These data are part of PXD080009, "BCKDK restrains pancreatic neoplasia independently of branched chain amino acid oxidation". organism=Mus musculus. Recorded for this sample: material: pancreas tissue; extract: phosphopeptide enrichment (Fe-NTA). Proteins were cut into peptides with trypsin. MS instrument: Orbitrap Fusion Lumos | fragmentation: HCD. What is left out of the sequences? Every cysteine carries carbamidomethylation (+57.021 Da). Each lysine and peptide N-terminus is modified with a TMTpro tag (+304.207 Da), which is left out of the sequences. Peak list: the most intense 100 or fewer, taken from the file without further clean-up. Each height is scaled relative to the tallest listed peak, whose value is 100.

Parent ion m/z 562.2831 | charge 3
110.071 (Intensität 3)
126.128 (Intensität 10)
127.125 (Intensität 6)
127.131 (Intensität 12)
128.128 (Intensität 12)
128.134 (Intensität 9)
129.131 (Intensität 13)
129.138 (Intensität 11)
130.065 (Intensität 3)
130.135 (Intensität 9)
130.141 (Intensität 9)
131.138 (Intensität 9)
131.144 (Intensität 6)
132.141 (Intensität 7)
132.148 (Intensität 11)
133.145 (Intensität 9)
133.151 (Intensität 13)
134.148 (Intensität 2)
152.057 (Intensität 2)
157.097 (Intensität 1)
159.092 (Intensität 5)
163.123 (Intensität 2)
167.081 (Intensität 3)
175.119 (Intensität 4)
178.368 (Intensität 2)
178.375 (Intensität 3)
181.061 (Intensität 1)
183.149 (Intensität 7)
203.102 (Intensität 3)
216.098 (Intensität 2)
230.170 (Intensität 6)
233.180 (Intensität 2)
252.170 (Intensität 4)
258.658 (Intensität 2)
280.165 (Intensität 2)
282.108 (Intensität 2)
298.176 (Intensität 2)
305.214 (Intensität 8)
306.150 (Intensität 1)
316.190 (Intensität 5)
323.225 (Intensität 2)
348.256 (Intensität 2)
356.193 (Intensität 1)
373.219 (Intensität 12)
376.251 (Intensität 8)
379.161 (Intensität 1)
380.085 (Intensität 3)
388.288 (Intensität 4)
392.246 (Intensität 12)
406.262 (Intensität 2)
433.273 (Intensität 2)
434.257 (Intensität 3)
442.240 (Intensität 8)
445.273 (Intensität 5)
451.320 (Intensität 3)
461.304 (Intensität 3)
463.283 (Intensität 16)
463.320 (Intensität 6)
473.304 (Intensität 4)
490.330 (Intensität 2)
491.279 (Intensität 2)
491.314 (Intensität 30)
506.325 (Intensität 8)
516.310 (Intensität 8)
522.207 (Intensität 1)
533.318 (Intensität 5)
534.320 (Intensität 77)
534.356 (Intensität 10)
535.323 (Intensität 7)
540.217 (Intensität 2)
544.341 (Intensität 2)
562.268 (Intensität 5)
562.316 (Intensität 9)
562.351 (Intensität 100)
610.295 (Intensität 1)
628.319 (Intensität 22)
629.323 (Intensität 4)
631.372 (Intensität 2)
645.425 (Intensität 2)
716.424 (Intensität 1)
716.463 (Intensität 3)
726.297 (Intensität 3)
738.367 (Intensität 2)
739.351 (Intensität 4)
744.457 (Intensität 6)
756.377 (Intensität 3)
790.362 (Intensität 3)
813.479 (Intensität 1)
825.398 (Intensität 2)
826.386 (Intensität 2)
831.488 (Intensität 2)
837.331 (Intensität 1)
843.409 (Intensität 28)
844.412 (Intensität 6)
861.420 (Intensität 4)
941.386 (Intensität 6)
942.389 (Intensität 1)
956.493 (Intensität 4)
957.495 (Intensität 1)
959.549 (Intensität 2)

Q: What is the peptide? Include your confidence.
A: ASAPISQWS[Phospho]PTR (very high)

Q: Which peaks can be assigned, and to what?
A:
| m/z | ion |
|---|---|
| 126.128 | reporter ion |
| 127.125 | reporter ion |
| 127.131 | reporter ion |
| 128.128 | reporter ion |
| 128.134 | reporter ion |
| 129.131 | reporter ion |
| 129.138 | reporter ion |
| 130.135 | reporter ion |
| 130.141 | reporter ion |
| 131.138 | reporter ion |
| 131.144 | reporter ion |
| 132.141 | reporter ion |
| 132.148 | reporter ion |
| 133.145 | reporter ion |
| 133.151 | reporter ion |
| 134.148 | reporter ion |
| 159.092 | immonium W |
| 175.119 | y1 |
| 216.098 | int SQ |
| 280.165 | int PIS-H2O |
| 298.176 | int PIS |
| 305.214 | cleaved tag |
| 348.256 | a1 |
| 356.193 | y3-NH3 |
| 373.219 | y3 |
| 376.251 | b1 |
| 442.240 | y4-H3PO4 |
| 445.273 | b2-H2O |
| 463.283 | b2 |
| 506.325 | a3 |
| 516.310 | b3-H2O |
| 522.207 | y4-H2O |
| 534.320 | b3 |
| 535.323 | b3 isotope |
| 540.217 | y4 |
| 628.319 | y5-H3PO4 |
| 629.323 | y5-H3PO4 isotope |
| 631.372 | b4 |
| 716.463 | a5 |
| 726.297 | y5 |
| 744.457 | b5 |
| 756.377 | y6-H3PO4 |
| 813.479 | b6-H2O |
| 831.488 | b6 |
| 837.331 | y6-NH3 |
| 843.409 | y7-H3PO4 |
| 844.412 | y7-H3PO4 isotope |
| 941.386 | y7 |
| 942.389 | y7 isotope |
| 956.493 | y8-H3PO4 |
| 957.495 | y8-H3PO4 isotope |
| 959.549 | b7 |

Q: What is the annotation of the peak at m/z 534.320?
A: The peak at m/z 534.320 comes from b3, that is, the first 3 residues (ASA), charge 1+.

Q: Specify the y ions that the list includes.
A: y1, y3, y4, y5 and y7.